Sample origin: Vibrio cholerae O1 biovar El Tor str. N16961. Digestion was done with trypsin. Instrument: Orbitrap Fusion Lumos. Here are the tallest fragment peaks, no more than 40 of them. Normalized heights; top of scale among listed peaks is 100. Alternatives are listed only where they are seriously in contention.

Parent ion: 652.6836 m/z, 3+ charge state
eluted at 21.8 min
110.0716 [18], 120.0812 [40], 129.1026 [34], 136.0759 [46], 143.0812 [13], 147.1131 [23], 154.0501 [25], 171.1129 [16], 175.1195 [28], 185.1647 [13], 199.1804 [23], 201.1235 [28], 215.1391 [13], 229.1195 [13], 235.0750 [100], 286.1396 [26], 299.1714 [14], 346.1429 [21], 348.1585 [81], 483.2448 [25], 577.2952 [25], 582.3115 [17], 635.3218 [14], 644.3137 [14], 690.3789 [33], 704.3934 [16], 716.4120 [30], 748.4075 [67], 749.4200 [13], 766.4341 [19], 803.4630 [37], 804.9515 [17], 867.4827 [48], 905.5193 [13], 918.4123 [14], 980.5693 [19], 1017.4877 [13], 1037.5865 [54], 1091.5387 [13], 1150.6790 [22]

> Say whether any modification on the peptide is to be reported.
Affirmative: oxidation on M2 and oxidation on M7.

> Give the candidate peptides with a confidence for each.
SM(ox)IIPTM(ox)IGLTIAVHNGR
How sure: 99%

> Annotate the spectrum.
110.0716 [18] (imm. H), 120.0812 [40] (n/a), 129.1026 [34] (n/a), 136.0759 [46] (n/a), 143.0812 [13] (n/a), 147.1131 [23] (n/a), 154.0501 [25] (n/a), 171.1129 [16] (int. IG), 175.1195 [28] (y(1)), 185.1647 [13] (n/a), 199.1804 [23] (n/a), 201.1235 [28] (n/a), 215.1391 [13] (int. LT), 229.1195 [13] (n/a), 235.0750 [100] (b(2)), 286.1396 [26] (n/a), 299.1714 [14] (n/a), 346.1429 [21] (int. PTM(ox)), 348.1585 [81] (b(3)), 483.2448 [25] (y(4)), 577.2952 [25] (n/a), 582.3115 [17] (y(5)), 635.3218 [14] (n/a), 644.3137 [14] (n/a), 690.3789 [33] (n/a), 704.3934 [16] (n/a), 716.4120 [30] (y(14)-CH4SO 2+), 748.4075 [67] (y(14) 2+), 749.4200 [13] (n/a), 766.4341 [19] (y(7)), 803.4630 [37] (n/a), 804.9515 [17] (y(15) 2+), 867.4827 [48] (y(8)), 905.5193 [13] (n/a), 918.4123 [14] (n/a), 980.5693 [19] (y(9)), 1017.4877 [13] (n/a), 1037.5865 [54] (y(10)), 1091.5387 [13] (n/a), 1150.6790 [22] (y(11))

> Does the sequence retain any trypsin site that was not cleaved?
No missed sites.

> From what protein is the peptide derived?
Small ribosomal subunit protein uS19 (rpsS, Q9KNY8), residues 38 to 55.

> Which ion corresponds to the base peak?
The peak at m/z 235.0750 belongs to b(2), i.e. the first 2 residues (SM), charge 1+.

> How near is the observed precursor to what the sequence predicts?
Compared with the calculated m/z (652.6850), the error amounts to -2.2 ppm.